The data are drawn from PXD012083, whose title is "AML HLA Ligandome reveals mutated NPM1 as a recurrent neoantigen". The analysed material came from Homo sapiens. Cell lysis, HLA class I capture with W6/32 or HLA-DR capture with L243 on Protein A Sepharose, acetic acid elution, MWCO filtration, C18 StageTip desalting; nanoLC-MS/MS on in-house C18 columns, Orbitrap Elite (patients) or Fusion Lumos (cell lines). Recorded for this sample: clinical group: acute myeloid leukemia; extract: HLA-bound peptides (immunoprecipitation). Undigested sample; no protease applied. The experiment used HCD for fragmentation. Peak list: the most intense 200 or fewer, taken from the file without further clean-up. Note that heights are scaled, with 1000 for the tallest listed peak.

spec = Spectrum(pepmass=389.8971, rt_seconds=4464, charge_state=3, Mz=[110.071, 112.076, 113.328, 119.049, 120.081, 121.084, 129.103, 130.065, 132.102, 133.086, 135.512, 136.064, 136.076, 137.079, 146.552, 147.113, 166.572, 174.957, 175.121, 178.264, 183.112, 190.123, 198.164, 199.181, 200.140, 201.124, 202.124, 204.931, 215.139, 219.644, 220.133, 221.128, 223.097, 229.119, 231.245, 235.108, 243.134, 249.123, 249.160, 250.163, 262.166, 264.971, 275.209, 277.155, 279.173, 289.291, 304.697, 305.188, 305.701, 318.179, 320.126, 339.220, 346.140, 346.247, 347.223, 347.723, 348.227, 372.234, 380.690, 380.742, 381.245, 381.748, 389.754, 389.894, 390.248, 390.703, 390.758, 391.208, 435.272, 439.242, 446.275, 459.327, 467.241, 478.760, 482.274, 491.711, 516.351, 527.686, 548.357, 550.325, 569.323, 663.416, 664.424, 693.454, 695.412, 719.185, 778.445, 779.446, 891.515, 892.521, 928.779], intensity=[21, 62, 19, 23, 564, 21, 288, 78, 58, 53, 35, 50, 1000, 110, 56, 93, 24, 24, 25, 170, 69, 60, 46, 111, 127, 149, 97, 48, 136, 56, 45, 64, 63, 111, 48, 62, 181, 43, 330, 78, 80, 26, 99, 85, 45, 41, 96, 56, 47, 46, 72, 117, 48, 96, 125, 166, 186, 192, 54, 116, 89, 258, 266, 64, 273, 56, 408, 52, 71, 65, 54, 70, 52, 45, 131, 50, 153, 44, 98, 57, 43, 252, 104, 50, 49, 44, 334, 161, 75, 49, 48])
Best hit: YIIDFGLAKK
Certainty: confident, 99%
PTMs: none
Molecular formula: C57H90N12O14
Mass error: -0.4 ppm
Cleavages seen: 8 of 9
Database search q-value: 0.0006
Precursor neutral mass: 1166.669 Da
Residues whose order the peaks leave open: Y1-I2
Identified fragments:
  120.081 imm F
  121.084 imm F isotope
  129.103 y1-18
  136.076 imm Y
  137.079 imm Y isotope
  147.113 y1
  200.140 AK internal
  201.124 ID-28 internal
  229.119 ID internal
  249.160 a2
  250.163 a2 isotope
  275.209 y2
  277.155 b2
  318.179 FGL internal
  320.126 DFG internal
  346.247 y3
  372.234 b3-18
  446.275 y8^2
  459.327 y4
  516.351 y5
  663.416 y6
  664.424 y6 isotope
  778.445 y7
  779.446 y7 isotope
  891.515 y8
  892.521 y8 isotope